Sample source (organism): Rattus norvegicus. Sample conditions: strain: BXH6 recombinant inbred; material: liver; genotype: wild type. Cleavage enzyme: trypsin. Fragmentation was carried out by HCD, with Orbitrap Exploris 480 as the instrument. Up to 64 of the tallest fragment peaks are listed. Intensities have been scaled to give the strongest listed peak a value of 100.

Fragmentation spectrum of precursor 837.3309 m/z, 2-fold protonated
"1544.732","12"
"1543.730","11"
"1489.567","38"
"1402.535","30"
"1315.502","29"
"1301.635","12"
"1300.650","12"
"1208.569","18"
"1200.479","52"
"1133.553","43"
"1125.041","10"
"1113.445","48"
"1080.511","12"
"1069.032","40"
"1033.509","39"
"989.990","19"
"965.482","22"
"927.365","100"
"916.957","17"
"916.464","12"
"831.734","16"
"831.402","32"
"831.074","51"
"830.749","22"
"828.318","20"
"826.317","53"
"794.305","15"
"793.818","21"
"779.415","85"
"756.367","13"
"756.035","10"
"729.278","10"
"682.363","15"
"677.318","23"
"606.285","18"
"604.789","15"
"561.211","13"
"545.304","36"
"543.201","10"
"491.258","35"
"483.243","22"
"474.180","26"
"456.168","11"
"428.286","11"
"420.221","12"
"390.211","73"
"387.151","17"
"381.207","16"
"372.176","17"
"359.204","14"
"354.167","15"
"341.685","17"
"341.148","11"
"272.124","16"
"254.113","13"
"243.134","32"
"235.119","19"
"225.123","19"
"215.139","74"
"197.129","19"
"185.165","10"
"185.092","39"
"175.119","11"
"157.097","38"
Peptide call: SPSSDSWTC[+45.9877]ADASTGR
Match probability: 0.99
Not ruled out: n/a
Modifications: methylthio (MMTS) blocking on C9; Monoisotopic mass: 1672.6457 Da; Precursor mass error: +0.9 ppm; Protein match: ADP-ribosylation factor GTPase-activating protein 1 (Arfgap1, Q62848); Residues: 342-357; Protein's organism: Rattus norvegicus; Order not shown by the fragments: S13-G15
Fragment annotation:
mz,ion
157.10,a2
175.12,y1
185.09,b2
254.11,b3-18
272.12,b3
341.15,b4-18
387.15,internal PSSD
420.22,y4
456.17,b5-18
474.18,b5
491.26,y5
543.20,b6-18
561.21,b6
606.29,y6
677.32,y7
729.28,b7-18
793.82,y15(2+)
826.32,y8
828.32,precursor-18(2+)
927.37,y9
1113.45,y10
1200.48,y11
1315.50,y12
1402.54,y13
1489.57,y14